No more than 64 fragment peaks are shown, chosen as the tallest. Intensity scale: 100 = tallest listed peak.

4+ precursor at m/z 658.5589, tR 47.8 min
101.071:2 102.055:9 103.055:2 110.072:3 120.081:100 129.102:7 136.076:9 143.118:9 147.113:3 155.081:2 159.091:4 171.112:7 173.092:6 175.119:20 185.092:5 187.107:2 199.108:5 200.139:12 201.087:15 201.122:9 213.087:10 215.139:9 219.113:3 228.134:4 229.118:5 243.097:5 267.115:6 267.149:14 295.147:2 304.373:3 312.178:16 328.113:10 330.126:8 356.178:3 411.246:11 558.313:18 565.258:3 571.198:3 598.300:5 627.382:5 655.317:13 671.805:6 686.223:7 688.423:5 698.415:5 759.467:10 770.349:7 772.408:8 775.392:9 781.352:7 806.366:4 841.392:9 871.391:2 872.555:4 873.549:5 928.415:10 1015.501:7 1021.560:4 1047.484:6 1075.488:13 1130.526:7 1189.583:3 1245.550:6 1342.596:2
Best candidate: unassigned
Neutral mass: 2630.206 Da

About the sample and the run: The sample material stems from Prorocentrum donghaiense. The protease here was trypsin. These are HCD spectra acquired on Q Exactive HF.